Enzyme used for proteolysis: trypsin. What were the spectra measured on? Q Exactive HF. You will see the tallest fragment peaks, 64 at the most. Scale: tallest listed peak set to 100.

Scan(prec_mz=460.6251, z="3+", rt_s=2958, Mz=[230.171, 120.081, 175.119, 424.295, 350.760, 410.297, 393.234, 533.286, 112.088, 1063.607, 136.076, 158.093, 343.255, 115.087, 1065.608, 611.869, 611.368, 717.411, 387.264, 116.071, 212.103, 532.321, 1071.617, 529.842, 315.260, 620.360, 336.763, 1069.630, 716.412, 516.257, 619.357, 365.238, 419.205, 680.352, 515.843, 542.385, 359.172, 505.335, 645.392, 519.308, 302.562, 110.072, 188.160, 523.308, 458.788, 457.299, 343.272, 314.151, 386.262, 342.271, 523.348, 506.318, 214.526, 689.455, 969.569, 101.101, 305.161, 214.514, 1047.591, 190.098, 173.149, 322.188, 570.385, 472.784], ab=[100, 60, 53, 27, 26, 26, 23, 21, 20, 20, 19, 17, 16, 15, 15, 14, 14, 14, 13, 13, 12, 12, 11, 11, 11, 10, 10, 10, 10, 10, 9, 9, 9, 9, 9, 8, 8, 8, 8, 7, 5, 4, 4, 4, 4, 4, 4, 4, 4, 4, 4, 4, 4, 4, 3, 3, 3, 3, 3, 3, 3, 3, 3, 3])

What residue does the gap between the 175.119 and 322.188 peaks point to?
The step is 147.069; phenylalanine (F) has residue mass 147.068 and matches it.

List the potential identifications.
[TMT6plex]-IK[TMT6plex]FPNFR - 0.99

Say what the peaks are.
y1 at 175.12, y2 at 322.19, y4 at 533.29, y5 at 680.35, y6²⁺ at 519.31, b1 at 343.26, b2²⁺ at 350.76, b3²⁺ at 424.30, b5²⁺ at 529.84, y1-NH3 at 158.09, y2-NH3 at 305.16, y3-NH3 at 419.21, y4-NH3 at 516.26, a1 at 315.26, int. FPN at 359.17, imm. R-NH3 at 112.09, imm. F at 120.08, cleaved tag at 230.17

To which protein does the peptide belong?
MICOS complex subunit MIC13 (Micos13, Q8R404), residues 76 to 82.